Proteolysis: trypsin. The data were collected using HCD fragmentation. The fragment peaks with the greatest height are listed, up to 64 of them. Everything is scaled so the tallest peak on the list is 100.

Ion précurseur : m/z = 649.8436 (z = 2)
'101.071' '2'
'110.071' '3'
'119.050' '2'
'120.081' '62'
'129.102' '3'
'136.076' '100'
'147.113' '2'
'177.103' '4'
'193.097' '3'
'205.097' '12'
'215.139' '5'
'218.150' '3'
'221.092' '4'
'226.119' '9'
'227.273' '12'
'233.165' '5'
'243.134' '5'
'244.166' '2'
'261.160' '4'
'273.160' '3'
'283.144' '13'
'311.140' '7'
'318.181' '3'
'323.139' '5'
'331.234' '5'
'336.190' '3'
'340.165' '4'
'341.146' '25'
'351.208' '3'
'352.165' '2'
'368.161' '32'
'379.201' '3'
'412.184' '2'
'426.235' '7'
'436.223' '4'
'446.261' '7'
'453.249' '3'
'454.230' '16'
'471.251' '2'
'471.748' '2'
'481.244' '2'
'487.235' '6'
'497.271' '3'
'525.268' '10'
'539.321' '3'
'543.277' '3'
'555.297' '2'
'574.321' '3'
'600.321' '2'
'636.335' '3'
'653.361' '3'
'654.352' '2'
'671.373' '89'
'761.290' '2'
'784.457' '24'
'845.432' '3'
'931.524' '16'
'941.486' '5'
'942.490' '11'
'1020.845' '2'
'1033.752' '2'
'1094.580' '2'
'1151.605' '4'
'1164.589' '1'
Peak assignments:
101.071 immonium Q
120.081 immonium F
129.102 y1-H2O+
136.076 immonium Y
147.113 y1+
177.103 a2+
193.097 int. GY-CO
205.097 b2+
218.150 y2+
221.092 int. GY
226.119 int. PQ
233.165 int. FL-CO
261.160 int. FL
283.144 int. YF-CO
311.140 int. YF
331.234 y3+
336.190 y6++
340.165 a3+
341.146 int. PQD
368.161 b3+
446.261 y4+
454.230 int. LPQD
481.244 int. GYFL
525.268 int. PQDLA
574.321 y5+
653.361 y6-H2O+
654.352 y6-NH3+
671.373 y6+
784.457 y7+
931.524 y8+
1094.580 y9+
1151.605 y10+
Sequence: FGYFLPQDLAK
Certainty: 99%
Molecular formula: C64H91N13O16
Monoisotopic mass: 1297.6707 Da
Matched intensity: 81%
Residues whose order the peaks leave open: none